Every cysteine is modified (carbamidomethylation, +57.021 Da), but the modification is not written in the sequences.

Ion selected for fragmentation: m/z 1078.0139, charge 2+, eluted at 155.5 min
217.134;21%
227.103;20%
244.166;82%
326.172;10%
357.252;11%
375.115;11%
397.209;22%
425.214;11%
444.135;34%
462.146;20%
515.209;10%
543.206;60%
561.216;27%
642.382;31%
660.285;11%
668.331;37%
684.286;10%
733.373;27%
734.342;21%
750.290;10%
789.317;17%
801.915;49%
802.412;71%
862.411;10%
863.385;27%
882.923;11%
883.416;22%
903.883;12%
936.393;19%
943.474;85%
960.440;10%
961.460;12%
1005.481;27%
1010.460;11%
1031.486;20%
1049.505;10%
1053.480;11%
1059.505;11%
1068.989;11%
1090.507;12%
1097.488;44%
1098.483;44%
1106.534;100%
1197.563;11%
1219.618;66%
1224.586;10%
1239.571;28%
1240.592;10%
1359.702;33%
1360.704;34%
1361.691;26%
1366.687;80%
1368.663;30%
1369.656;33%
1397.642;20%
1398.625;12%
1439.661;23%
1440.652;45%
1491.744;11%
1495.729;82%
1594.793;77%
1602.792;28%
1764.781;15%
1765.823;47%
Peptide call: DSDGSVVQ[Deamidated]FLYGEDGLDIPK
ID confidence: high, 99%
Molecular formula: C95H143N21O36
Mass error: +5.9 ppm
Share of listed intensity explained: 43%
Measured neutral mass: 2154.013 Da
Residues whose order the peaks leave open: D1-G4, G12-D14, G15-D17, P19-K20
Peaks accounted for: 244.166: y_2+, 326.172: int DIP, 357.252: y_3+, 375.115: b_4+, 444.135: b_5-H2O+, 462.146: b_5+, 543.206: b_6-H2O+, 561.216: b_6+, 642.382: y_6+, 660.285: b_7+, 936.393: b_9+, 943.474: y_9+, 1106.534: y_10+, 1219.618: y_11+, 1366.687: y_12+, 1495.729: y_13+, 1594.793: y_14+

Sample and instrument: Biological source: Homo sapiens. Human cell lysate tryptic digest; online SCX (homemade column, salt steps 5–500 mM plus flow-through) to trap to 50 cm EASY-Spray C18 RP UHPLC, or 1D RP gradients 45–600 min; Q Exactive DDA. The peptides come from proteins digested with trypsin. The method of fragmentation was HCD.